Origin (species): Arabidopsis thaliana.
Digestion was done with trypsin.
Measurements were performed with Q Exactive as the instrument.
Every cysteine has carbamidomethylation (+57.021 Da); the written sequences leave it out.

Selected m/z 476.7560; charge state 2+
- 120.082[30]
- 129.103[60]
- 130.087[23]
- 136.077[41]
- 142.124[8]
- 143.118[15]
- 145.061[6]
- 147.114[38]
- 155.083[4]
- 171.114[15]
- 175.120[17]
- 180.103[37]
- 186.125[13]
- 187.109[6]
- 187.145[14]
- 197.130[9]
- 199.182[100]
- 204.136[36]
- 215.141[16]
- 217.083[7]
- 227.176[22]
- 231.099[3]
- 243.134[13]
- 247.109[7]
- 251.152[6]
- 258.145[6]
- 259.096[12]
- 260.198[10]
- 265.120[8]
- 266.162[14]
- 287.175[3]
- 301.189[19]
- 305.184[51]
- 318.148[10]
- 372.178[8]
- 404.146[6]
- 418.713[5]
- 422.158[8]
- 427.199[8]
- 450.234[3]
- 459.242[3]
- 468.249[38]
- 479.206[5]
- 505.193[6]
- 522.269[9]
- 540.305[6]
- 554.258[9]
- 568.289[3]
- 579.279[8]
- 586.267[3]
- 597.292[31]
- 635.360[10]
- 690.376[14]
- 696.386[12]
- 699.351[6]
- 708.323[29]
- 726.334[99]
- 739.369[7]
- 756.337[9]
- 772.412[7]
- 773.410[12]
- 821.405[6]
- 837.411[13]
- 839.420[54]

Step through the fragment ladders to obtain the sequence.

From precursor m/z 476.7560 and charge 2+, the neutral mass comes to 951.497 Da.

The y-ion series, read from the C-terminus, with a start of 19.018 (water plus a proton):
y1 147.114: +128.096 = K
y2 204.136: +57.022 = G
y3 305.184: +101.048 = T
y4 468.249: +163.065 = Y
y5 597.292: +129.043 = E
y6 726.334: +129.042 = E
y7 839.420: +113.086 = L/I
From: last y ion; to: whole peptide (MH+); difference: 113.08 = L/I

The matching peptide is ILEEYTGK; 951.491 Da is its calculated mass. Telling L from I takes more than these masses.

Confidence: high, 99%
Fragment matches: 129.103 y1-H2O; 130.087 y1-NH3; 136.077 imm(Y); 147.114 y1; 186.125 y2-H2O; 187.109 y2-NH3; 199.182 a2; 204.136 y2; 215.141 LE-CO internal; 227.176 b2; 231.099 EE-CO internal; 243.134 LE internal; 247.109 YT-H2O internal; 259.096 EE internal; 265.120 YT internal; 287.175 y3-H2O; 305.184 y3; 372.178 LEE internal; 404.146 EEY-H2O internal; 422.158 EEY internal; 450.234 y4-H2O; 468.249 y4; 579.279 y5-H2O; 597.292 y5; 708.323 y6-H2O; 726.334 y6; 821.405 y7-H2O; 839.420 y7